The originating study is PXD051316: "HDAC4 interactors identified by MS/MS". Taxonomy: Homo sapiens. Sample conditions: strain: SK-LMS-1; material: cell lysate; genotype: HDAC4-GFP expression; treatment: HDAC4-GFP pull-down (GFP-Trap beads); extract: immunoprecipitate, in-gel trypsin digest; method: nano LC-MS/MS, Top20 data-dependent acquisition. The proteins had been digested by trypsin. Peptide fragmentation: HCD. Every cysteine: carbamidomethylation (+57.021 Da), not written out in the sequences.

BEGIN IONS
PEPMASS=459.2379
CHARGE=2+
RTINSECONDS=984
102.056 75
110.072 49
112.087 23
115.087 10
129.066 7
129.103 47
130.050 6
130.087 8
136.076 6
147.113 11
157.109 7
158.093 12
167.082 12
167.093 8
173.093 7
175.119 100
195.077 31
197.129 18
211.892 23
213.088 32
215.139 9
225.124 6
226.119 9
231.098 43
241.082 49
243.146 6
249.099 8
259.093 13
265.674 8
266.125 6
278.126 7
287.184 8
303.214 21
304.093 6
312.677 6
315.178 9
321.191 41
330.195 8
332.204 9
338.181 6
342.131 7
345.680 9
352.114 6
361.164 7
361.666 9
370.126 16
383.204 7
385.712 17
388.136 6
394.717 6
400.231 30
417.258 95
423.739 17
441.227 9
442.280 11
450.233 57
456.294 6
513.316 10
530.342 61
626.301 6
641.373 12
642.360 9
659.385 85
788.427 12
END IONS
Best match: EEEINKR
Chance of being right: 0.99
Formula: C37H64N12O15 | Explained intensity: 64% | Bonds covered: 6 of 6 | Precursor neutral mass: 916.461 Da | Specificity: one end was not made by the enzyme
Peak labels: {"175.12": "y_1", "303.21": "y_2", "417.26": "y_3", "530.34": "y_4", "265.67": "y_4²⁺", "659.39": "y_5", "330.20": "y_5²⁺", "788.43": "y_6", "394.72": "y_6²⁺", "259.09": "b_2", "388.14": "b_3", "157.11": "y_1-H2O", "158.09": "y_1-NH3", "400.23": "y_3-NH3", "513.32": "y_4-NH3", "641.37": "y_5-H2O", "642.36": "y_5-NH3", "321.19": "y_5-H2O²⁺", "385.71": "y_6-H2O²⁺", "241.08": "b_2-H2O", "370.13": "b_3-H2O", "102.06": "a_1", "231.10": "a_2", "450.23": "p-H2O²⁺", "243.15": "internal-NK", "112.09": "immonium R-NH3"}